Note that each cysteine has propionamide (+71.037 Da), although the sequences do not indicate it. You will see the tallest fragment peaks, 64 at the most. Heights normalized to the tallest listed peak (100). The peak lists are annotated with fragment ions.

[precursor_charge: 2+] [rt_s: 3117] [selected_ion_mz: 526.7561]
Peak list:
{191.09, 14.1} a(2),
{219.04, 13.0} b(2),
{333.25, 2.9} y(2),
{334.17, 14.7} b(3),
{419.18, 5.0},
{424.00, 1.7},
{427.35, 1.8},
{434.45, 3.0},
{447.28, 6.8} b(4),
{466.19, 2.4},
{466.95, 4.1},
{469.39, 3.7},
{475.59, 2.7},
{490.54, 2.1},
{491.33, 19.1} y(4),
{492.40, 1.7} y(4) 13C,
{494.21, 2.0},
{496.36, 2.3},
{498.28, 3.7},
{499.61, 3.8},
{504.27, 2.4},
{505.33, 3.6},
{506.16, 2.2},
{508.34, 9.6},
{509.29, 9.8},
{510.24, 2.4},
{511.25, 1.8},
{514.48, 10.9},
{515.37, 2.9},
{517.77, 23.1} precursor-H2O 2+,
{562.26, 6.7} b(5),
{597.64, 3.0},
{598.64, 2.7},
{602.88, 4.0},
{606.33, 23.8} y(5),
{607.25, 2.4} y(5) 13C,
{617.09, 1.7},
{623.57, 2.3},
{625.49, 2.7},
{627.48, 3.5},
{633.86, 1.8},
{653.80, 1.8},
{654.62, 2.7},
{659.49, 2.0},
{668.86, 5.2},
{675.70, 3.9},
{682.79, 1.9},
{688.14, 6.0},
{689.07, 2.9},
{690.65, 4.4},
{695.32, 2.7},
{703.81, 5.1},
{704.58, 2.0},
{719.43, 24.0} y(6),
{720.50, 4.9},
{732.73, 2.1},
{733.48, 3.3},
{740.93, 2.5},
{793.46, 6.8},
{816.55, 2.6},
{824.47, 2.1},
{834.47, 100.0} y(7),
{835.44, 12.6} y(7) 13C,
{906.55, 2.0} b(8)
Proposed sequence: AFDLDGTWK
P(correct): 0.99
Formula: C49H69N11O15 | Monoisotopic mass: 1051.4975 Da | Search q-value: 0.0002 | Order taken from the database: A1-F2, G6-T7

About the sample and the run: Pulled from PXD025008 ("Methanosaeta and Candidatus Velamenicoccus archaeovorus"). Recorded for this sample: run type: fraction series; organism: Methanosaeta and Candidatus Velamenicoccus archaeovorus (enrichment culture); material: cells; medium: methanogenic medium with limonene as carbon source; extract: 10 000 S pellet (10kS cells); fraction: gel slice 04. Protease: trypsin. Tandem mass spectra were obtained on LTQ Orbitrap Velos by means of CID fragmentation. MS2 resolution: low (0.5 m/z tolerance).